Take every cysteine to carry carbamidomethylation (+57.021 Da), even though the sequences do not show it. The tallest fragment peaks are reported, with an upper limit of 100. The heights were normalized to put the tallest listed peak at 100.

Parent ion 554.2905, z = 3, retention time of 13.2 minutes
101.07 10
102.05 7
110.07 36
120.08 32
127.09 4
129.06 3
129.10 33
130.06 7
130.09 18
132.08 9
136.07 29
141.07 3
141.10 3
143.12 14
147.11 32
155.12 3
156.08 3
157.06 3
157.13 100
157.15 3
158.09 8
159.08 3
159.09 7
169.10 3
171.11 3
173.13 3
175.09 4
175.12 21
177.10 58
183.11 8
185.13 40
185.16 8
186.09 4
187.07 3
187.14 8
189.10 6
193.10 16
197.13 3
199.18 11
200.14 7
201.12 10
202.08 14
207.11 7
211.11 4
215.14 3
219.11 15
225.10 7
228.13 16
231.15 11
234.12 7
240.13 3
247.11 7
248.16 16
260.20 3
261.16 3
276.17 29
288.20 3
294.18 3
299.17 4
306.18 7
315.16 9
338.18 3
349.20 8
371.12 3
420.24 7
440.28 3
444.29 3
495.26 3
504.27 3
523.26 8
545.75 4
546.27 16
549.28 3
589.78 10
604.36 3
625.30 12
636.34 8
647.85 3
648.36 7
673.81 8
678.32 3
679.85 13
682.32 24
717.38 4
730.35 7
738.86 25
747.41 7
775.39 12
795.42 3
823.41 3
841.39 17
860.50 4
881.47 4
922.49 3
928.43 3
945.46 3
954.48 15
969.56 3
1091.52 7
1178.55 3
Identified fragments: y(1) at 147.11 | y(2) at 248.16 | y(3) at 349.20 | y(4) at 420.24 | y(5) at 549.28 | y(6) at 678.32 | y(7) at 841.39 | y(8) at 954.48 | y(9) at 1091.52 | y(9)(2+) at 546.27 | y(10) at 1178.55 | y(10)(2+) at 589.78 | y(11)(2+) at 625.30 | y(12)(2+) at 682.32 | y(13)(2+) at 738.86 | y(14)(2+) at 795.42 | b(2) at 185.13 | y(1)-H2O at 129.10 | y(1)-NH3 at 130.09 | y(12)-NH3(2+) at 673.81 | y(13)-NH3(2+) at 730.35 | a(2) at 157.13 | internal AS-H2O at 141.07 | internal NA-CO at 158.09 | internal AS at 159.08 | internal NA at 186.09 | internal LN-CO at 200.14 | internal SH at 225.10 | internal LN at 228.13 | internal LNA at 299.17 | internal SHL at 338.18 | imm E at 102.05 | imm H at 110.07 | imm Y at 136.07
Sequence: ALLNASHLYEEATTK [0.99]
Modifications: none | Precursor mass error: +1.7 ppm | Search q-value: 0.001 | Stretches of unproven order: none

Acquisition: Species in the dataset: Dictyostelium discoideum and Salmonella enterica subsp. enterica serovar Typhimurium str. 14028S. Recorded for this sample: fraction: gel slice 6. The protein sample was treated with trypsin for digestion. Mass spectrometer: Q Exactive. Fragmentation method: HCD.